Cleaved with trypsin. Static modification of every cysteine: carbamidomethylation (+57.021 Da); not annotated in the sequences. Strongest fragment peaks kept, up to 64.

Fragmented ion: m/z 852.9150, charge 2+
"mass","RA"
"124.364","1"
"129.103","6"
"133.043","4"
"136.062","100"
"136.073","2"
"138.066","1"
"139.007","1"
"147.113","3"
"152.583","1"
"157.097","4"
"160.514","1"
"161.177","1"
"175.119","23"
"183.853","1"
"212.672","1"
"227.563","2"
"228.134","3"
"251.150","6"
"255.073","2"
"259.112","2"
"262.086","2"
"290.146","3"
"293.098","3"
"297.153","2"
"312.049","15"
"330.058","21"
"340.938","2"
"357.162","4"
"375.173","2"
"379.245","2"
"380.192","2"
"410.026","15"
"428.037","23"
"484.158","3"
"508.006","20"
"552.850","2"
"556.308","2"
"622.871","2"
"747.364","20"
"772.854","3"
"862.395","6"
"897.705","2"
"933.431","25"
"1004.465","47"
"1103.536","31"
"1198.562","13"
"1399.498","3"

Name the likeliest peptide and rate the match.
#1 VGACTLVAADQETVDR: 99%

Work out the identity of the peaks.
129.103  a2
133.043  imm. C(cam)
157.097  b2
175.119  y1
228.134  b3
262.086  int CT
290.146  y2
357.162  int CTL-H2O
375.173  int CTL
747.364  y6
862.395  y7
933.431  y8
1004.465  y9
1103.536  y10

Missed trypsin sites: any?
None were missed.

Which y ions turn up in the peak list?
y1, y2, y6, y7, y8, y9 and y10.

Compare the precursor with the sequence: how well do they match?
From the calculated m/z, 852.9147, an error of +0.4 ppm follows.

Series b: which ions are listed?
b2 and b3.